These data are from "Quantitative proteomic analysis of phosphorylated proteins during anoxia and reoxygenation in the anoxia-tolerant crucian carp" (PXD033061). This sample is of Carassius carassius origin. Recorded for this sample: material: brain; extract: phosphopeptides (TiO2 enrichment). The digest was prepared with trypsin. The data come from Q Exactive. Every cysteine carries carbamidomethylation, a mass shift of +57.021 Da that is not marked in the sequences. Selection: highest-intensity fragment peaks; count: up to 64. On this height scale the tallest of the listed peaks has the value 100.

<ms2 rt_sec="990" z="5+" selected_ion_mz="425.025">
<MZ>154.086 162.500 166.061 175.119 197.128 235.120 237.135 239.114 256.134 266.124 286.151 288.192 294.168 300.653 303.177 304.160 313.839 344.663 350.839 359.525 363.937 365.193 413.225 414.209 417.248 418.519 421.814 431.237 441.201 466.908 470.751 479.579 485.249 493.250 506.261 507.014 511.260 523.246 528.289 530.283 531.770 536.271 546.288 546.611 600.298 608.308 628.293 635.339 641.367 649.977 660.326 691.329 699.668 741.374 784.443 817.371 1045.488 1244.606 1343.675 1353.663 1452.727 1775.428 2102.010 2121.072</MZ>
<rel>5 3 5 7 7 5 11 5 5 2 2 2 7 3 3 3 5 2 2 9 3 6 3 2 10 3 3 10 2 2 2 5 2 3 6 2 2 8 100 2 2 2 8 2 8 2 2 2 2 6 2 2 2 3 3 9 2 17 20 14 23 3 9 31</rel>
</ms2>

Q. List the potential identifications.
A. VHQLHTHPHQQHLPQQR [very high, 99%]

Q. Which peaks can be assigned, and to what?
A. 175.119: y1, 237.135: b2, 256.134: y4-NH3²⁺, 286.151: y2-NH3, 303.177: y2, 365.193: b3, 413.225: y3-H2O, 414.209: y3-NH3, 431.237: y3, 511.260: y4-NH3, 528.289: y4, 608.308: b10²⁺, 628.293: int PHQQH, 641.367: y5, 741.374: int PHQQHL, 1343.675: b11
Probable second peptide in the scan: RHHQEEIDHHQKEIER, 5+, precursor 425.01. Ions: 294.168: b2, 304.160: y2, 417.248: y3, 546.288: y4, 817.371: b6, 1045.488: b8